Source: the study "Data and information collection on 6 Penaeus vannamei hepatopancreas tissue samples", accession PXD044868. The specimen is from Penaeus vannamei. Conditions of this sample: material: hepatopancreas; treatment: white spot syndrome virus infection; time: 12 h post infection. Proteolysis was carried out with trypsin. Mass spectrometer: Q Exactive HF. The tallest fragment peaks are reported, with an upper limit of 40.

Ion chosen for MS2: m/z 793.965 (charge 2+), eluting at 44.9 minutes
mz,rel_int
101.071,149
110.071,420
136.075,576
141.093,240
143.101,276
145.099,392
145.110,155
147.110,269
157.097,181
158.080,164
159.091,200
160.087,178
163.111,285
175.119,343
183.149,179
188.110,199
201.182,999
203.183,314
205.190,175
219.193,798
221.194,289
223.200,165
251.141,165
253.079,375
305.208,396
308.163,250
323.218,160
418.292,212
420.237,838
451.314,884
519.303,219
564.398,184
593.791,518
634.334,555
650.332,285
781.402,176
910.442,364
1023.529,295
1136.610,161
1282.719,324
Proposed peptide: (+304.21)-DVN(+0.98)FELIK(+304.21)
Reliability: firm, 99%
Formula: C59[13C]14H119N15[15N]2O21; Backbone bonds with an ion: 7 of 7; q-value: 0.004; From protein: T-complex protein 1 subunit epsilon (C7M84_020923, A0A3R7P4W6); Location: 203-210; Precursor neutral mass: 1585.915 Da
Identified fragments: 420.237 (b1+) | 451.314 (y1+) | 519.303 (b2+) | 564.398 (y2+) | 634.334 (b3+) | 781.402 (b4+) | 910.442 (b5+) | 1023.529 (b6+) | 1136.610 (b7+)